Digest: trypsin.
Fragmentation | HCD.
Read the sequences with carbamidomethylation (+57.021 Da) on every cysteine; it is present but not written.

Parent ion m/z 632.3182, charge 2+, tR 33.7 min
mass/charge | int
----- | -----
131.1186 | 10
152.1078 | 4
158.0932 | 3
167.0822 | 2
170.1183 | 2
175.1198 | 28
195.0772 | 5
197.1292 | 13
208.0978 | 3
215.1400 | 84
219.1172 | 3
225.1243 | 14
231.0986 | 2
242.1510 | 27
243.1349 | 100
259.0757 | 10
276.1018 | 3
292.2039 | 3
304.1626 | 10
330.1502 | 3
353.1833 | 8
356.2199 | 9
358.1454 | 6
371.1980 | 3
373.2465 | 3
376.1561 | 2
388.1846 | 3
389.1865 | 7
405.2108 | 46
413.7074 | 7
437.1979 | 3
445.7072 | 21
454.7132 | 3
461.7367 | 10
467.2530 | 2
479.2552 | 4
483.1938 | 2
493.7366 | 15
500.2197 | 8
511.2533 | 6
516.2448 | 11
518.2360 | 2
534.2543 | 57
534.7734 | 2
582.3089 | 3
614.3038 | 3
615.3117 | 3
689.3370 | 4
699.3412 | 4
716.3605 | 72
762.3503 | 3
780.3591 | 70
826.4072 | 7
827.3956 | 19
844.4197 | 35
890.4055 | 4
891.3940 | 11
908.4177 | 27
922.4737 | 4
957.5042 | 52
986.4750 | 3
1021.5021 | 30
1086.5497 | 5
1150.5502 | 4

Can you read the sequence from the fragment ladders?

Precursor at m/z 632.3182 and 2+, hence neutral mass 1262.622 Da.

Beginning at water plus a proton (19.018), read the y ions from the C-terminus:
y1 175.1198: +156.1020 = R
y2 304.1626: +129.0428 = E
y3 405.2108: +101.0482 = T
y4 534.2543: +129.0435 = E
y6 780.3591: +246.1048 = a gap that could be M(+15.99) + V
y7 908.4177: +128.0586 = Q
y8 1021.5021: +113.0844 = L/I
y9 1150.5502: +129.0481 = E
Interval from the last y ion to the full peptide (MH+): 113.08 = L/I

b series | from N-terminus | start H+ (1.007):
b2 243.1349: +242.1276 = a gap that could be E + L/I, or K + N
b3 356.2199: +113.0850 = L/I

Result: LELQ<246.1048>ETER, incomplete where a mass is shown. L = Leu or Ile.

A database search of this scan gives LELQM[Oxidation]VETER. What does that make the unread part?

- M[Oxidation]V: calculated 246.104, observed 246.1048
Its calculated mass is 1262.618 Da, and the precursor gives 1262.622.

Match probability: 99%
Peak assignments:
y1	175.12
y2	304.16
y3	405.21
y4	534.25
y6	780.36
y7	908.42
y7^2	454.71
y8	1021.50
y8^2	511.25
y9	1150.55
b2	243.13
b3	356.22
y1-17	158.09
y3-17	388.18
y4-18	516.24
y5-18	615.31
y6-64	716.36
y6-18	762.35
y7-64	844.42
y7-18	890.41
y7-17	891.39
y7-18^2	445.71
y8-64	957.50
y8-64^2	479.26
y9-64	1086.55
b2-18	225.12
b4-17	467.25
a2	215.14
internal ET	231.10
internal LQ	242.15
internal QM[Oxidation]	276.10
internal M[Oxidation]VE-18	358.15
internal M[Oxidation]VE	376.16
internal LQM[Oxidation]	389.19